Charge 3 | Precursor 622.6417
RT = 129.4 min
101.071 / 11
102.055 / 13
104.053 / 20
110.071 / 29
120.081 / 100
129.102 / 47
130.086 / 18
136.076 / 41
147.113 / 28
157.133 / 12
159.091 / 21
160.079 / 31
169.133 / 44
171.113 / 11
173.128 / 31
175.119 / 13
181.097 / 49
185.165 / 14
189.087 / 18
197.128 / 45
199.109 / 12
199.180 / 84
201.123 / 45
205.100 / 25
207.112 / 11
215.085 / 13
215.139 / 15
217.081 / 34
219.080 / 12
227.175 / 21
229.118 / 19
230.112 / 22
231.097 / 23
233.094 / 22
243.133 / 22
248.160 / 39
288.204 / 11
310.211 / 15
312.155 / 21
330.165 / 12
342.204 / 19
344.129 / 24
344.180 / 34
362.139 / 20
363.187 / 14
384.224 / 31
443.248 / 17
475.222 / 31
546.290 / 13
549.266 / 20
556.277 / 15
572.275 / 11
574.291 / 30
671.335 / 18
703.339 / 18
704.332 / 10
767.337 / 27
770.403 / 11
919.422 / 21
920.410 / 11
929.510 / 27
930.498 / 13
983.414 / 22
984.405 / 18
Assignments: 147.113 is y(1), 248.160 is y(2), 363.187 is y(3), 549.266 is y(4), 767.337 is y(6), 983.414 is y(8), 233.094 is b(2), 362.139 is b(3), 475.222 is b(4), 574.291 is b(5), 770.403 is b(7), 129.102 is y(1)-H2O, 130.086 is y(1)-NH3, 703.339 is y(6)-CH4SO, 215.085 is b(2)-H2O, 344.129 is b(3)-H2O, 556.277 is b(5)-H2O, 205.100 is a(2), 310.211 is internal LVP, 312.155 is internal LSE-H2O, 330.165 is internal LSE, 342.204 is internal ELV, 344.180 is internal TEL, 443.248 is internal TELV, 102.055 is imm(E), 104.053 is imm(M), 159.091 is imm(W)
Leading candidate: MTELVPVLSEAM(ox)WDTK
Conf.: high
Modified residues: oxidation on M12
Molecular formula: C82H132N18O27S2
Calculated monoisotopic mass: 1864.8951 Da
Precursor mass error: +4.4 ppm
Bond coverage: 11 of 15
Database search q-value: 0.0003

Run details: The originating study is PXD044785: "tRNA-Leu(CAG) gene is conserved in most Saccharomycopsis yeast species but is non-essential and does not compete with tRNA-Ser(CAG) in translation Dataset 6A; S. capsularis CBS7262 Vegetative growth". Source species: Saccharomycopsis capsularis. Recorded for this sample: strain: CBS7262; material: cells; time: vegetative growth, 3 days; medium: YPD agar. The sample was digested using trypsin. Instrument = Q Exactive; fragmentation = HCD.